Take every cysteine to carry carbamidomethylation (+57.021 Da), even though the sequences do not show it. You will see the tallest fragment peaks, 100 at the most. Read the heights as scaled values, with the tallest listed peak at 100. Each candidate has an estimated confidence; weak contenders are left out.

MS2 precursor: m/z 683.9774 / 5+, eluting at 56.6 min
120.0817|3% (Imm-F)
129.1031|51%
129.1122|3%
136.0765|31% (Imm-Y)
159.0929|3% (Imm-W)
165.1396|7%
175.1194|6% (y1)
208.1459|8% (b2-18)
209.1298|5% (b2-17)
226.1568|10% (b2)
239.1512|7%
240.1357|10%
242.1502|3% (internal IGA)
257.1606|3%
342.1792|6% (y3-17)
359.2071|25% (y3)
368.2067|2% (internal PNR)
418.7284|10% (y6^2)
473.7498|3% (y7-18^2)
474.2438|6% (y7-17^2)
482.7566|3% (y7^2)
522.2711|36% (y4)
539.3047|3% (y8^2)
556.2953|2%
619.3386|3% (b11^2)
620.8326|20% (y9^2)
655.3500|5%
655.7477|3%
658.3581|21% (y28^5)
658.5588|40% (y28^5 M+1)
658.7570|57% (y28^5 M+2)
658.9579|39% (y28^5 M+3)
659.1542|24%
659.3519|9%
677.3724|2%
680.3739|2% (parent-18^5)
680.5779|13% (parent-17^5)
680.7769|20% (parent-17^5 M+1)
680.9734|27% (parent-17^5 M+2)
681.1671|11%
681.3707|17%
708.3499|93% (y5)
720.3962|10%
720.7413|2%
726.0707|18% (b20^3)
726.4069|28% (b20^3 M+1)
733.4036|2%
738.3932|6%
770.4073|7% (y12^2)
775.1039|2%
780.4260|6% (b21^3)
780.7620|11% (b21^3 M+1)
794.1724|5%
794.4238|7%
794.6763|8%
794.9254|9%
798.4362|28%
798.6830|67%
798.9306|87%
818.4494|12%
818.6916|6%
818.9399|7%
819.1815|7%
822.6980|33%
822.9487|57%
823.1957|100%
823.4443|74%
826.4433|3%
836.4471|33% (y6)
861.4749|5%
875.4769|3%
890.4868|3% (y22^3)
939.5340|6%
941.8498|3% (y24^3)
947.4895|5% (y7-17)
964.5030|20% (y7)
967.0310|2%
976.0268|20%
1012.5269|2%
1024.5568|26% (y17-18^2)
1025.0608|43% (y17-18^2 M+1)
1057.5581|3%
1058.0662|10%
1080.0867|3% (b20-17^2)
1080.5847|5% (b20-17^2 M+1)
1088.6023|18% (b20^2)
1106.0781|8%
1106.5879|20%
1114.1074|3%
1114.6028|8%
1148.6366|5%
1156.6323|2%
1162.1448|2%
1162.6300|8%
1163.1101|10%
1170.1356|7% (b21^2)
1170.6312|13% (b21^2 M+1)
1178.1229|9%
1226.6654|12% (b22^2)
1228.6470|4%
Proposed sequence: KPPNRPGITFEIGARLEALDYLQKWYPSR 90%
Elemental formula: C158H243N43O42
Precursor mass error: +8.9 ppm
Bond coverage: 14 of 28
From protein: PHD finger protein 20-like protein 1 (PHF20L1, A8MW92)
Observed mass: 3414.851 Da

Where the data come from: Organism(s): Homo sapiens. Digestion: trypsin. Peptide fragmentation: HCD.